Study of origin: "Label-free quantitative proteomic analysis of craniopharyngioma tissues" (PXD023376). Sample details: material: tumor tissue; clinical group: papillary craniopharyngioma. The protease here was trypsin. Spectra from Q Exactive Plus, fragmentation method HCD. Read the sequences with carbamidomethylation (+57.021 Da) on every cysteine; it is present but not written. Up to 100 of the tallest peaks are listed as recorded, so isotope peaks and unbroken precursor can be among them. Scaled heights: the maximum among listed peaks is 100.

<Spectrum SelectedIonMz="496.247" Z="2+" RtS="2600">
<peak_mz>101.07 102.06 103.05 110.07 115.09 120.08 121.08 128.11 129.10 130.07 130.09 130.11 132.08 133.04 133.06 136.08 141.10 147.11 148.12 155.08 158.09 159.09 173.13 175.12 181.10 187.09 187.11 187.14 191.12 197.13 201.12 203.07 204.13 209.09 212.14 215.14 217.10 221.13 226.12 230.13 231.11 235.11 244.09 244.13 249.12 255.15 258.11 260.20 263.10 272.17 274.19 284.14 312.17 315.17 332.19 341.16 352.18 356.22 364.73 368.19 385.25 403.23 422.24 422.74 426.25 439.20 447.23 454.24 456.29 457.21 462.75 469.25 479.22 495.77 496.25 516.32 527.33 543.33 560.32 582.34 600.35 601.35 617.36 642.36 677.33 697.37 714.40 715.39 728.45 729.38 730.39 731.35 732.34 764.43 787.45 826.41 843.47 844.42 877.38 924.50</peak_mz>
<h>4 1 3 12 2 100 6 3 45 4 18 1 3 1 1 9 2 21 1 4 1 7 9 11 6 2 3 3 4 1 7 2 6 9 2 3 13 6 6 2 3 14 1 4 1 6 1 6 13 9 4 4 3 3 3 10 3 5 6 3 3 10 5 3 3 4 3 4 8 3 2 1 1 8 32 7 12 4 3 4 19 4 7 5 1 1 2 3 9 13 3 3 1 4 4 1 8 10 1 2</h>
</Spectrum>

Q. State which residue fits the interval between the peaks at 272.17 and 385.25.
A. Delta = 113.08; match: leucine or isoleucine (L/I) (residue mass 113.08).

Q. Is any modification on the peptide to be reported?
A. No modification to report.

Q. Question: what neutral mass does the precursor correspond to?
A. It comes to 990.479 Da, via (m/z − 1.00728) × 2.

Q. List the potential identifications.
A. FDSDAAIPR
Confidence: almost certain

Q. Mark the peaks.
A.
F immonium: 120.08
F immonium isotope: 121.08
y1-17: 158.09
y1: 175.12
a2: 235.11
y2-17: 255.15
internal-DAA: 258.11
b2: 263.10
y2: 272.17
y3: 385.25
y4: 456.29
y5: 527.33
y6: 642.36
y7: 729.38
y7 isotope: 730.39
y8-18: 826.41
y8: 844.42
Apparently also in the isolation window: FDKGPWLK/2 at m/z 495.77, with y1 147.11, y2 260.20, y4 543.33, y5 600.35, y6 728.45, b6 731.35, y7 843.47